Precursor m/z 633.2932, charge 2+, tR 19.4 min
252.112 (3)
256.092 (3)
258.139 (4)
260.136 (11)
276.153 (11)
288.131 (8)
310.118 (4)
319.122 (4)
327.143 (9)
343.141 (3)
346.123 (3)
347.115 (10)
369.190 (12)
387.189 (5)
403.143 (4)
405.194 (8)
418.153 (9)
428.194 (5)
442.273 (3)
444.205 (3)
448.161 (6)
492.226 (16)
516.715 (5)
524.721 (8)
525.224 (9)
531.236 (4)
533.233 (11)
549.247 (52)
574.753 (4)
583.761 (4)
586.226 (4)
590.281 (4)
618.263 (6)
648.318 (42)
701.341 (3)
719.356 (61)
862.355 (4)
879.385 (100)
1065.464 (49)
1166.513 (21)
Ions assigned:
258.139 → y2-H2O
260.136 → internal-TW-CO
276.153 → y2
288.131 → internal-TW
319.122 → internal-WC(+57.02)-CO
346.123 → internal-SEE
347.115 → internal-WC(+57.02)
369.190 → b3-H2O
387.189 → y3-H2O
403.143 → internal-GSEE
405.194 → y3
418.153 → internal-WC(+57.02)A
448.161 → internal-TWC(+57.02)
492.226 → y4
524.721 → y9-NH3²⁺
525.224 → y9-NH3²⁺ 13C
531.236 → y5-H2O
533.233 → y9²⁺
549.247 → y5
574.753 → y10-H2O²⁺
583.761 → y10²⁺
618.263 → b5
648.318 → y6
701.341 → y7-H2O
719.356 → y7
862.355 → y8-NH3
879.385 → y8
1065.464 → y9
1166.513 → y10
Best candidate: VTWC(+57.02)AVGSEEK 99%
Chemical formula: C54H84N14O19S
Error: -3.1 ppm
Explained intensity: 91%
Bond coverage: 9 of 10
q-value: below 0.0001
Protein: Lactotransferrin (Ltf, P08071)
Protein positions: 363-373
Neutral mass: 1264.572 Da
Stretches of unproven order: E10-K11

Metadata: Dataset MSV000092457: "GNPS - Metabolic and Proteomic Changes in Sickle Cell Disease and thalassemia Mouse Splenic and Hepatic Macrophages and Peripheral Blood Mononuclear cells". The sample originates from Mus musculus. Sample details: material: spleen macrophages; health: beta-thalassemia; genotype: Hbbth3/+ (heterozygous beta1/beta2 globin deletion). The digestion used trypsin. Instrument | timsTOF Pro 2.